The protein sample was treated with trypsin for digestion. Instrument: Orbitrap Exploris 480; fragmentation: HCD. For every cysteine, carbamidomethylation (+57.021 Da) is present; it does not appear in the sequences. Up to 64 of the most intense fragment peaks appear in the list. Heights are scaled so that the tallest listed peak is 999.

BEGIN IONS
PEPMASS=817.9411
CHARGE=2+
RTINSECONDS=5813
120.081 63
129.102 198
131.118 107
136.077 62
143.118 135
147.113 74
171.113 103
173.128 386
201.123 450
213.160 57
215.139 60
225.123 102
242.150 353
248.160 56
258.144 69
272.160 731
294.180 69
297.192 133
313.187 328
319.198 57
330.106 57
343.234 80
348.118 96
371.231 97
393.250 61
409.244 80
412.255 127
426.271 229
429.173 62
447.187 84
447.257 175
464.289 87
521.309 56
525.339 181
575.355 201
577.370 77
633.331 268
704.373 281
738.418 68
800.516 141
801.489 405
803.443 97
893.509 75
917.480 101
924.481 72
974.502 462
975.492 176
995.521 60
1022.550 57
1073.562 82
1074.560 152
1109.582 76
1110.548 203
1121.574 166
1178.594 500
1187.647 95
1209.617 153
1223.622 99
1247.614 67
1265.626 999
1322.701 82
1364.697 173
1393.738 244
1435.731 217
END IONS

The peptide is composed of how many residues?
15 residues.

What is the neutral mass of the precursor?
The expression (m/z − 1.00728) × 2 evaluates to 1633.868 Da.

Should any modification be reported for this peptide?
No modifications to list.

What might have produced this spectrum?
IQALVDAGEYPAKLF
Probability: 0.99

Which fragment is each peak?
242.150 = b2, 313.187 = b3, 1393.738 = y13, 426.271 = b4, 1110.548 = y10, 575.355 = y5, 525.339 = b5, 1209.617 = y11, 297.192 = internal PAK, 412.255 = internal QALV, 225.123 = b2-NH3, 447.187 = internal GEYP, 1322.701 = y12, 409.244 = b4-NH3, 924.481 = y8, 738.418 = y6, 120.081 = imm. F, 136.077 = imm. Y, 995.521 = y9
Looks chimeric with: TVAVSGFGNVAWGAATK (2+), giving 147.113 = y1, 201.123 = b2, 248.160 = y2, 272.160 = b3, 319.198 = y3, 371.231 = b4, 447.257 = y5, 633.331 = y6, 704.373 = y7, 803.443 = y8, 917.480 = y9, 974.502 = y10, 1121.574 = y11, 1178.594 = y12, 1265.626 = y13, 1364.697 = y14, 1435.731 = y15